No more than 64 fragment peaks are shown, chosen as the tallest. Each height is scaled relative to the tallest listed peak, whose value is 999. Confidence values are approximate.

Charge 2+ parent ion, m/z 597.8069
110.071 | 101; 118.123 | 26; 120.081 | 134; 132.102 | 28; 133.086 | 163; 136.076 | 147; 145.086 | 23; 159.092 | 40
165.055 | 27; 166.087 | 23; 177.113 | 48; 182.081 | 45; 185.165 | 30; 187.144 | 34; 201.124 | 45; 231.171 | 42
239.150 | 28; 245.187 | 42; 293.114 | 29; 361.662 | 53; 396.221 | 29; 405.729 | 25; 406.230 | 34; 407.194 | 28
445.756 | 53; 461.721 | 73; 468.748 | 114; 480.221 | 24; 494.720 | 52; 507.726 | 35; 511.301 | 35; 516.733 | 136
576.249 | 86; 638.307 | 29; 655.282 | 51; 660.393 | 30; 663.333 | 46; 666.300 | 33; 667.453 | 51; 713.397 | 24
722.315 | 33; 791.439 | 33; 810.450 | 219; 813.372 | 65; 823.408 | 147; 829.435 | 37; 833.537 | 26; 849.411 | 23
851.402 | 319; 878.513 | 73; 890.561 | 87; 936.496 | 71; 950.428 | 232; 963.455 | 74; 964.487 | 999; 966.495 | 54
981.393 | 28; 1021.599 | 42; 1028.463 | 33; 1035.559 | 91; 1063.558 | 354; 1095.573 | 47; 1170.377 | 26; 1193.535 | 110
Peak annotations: 132.102 = y1, 245.187 = y2, 829.435 = y6, 966.495 = y7, 480.221 = b4, 666.300 = b5, 813.372 = b6, 950.428 = b7, 511.301 = y4-H2O, 201.124 = a2, 638.307 = a5, 110.071 = imm. H, 120.081 = imm. F, 159.092 = imm. W
Proposed sequence: VEHNWFHLI (confidence 99%)
Formula: C58H79N15O13 | Monoisotopic mass: 1193.5982 Da | Mass error: +0.9 ppm | Share of listed intensity explained: 17% | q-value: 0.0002 | Protein match: Probable E3 ubiquitin-protein ligase HERC3 (HERC3, Q15034) | Taxon: Homo sapiens | Order not fixed by the main ion series: V1-E2

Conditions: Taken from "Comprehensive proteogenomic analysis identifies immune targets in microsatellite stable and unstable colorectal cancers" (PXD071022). Source species: Homo sapiens. Recorded for this sample: material: primary tumor tissue (large intestine); clinical group: mucinous adenocarcinoma; extract: HLA class I peptides (W6/32 immunoprecipitation). The analysis was done without digesting the sample with a protease. Data acquired on Orbitrap Ascend.